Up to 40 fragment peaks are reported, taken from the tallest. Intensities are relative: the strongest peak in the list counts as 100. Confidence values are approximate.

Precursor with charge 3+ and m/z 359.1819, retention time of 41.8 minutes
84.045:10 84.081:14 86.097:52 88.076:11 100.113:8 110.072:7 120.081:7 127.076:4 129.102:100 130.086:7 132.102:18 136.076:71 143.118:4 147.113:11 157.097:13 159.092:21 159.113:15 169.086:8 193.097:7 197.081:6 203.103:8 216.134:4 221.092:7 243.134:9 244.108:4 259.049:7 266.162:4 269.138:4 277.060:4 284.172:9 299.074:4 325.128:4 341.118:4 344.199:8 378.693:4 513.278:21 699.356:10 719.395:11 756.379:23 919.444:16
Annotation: {"imm Q-NH3": 84.045, "imm K-NH3": 84.081, "imm H": 110.072, "a2": 129.102, "y1-NH3": 130.086, "imm Y": 136.076, "y1": 147.113, "b2": 157.097, "imm W": 159.092, "int YG-CO": 193.097, "int YG": 221.092, "int GW": 244.108, "y2-H2O": 266.162, "y2": 284.172, "y6 2+": 378.693, "y4": 513.278, "y5": 699.356, "y6": 756.379, "y7": 919.444}
Interpretation: GVYGWTQHK, probability 99%
Chemical formula: C50H70N14O13
Monoisotopic mass: 1074.5247 Da
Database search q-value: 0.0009
From protein: Transmembrane protein 116 (TMEM116, Q8NCL8)

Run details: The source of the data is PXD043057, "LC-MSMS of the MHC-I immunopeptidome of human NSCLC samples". Source species: Homo sapiens. Recorded for this sample: material: lung tumor tissue; clinical group: non-small cell lung carcinoma; extract: MHC class I immunoprecipitation (W6/32), eluted peptides. Digestion enzyme: none used. Instrument = orbitrap.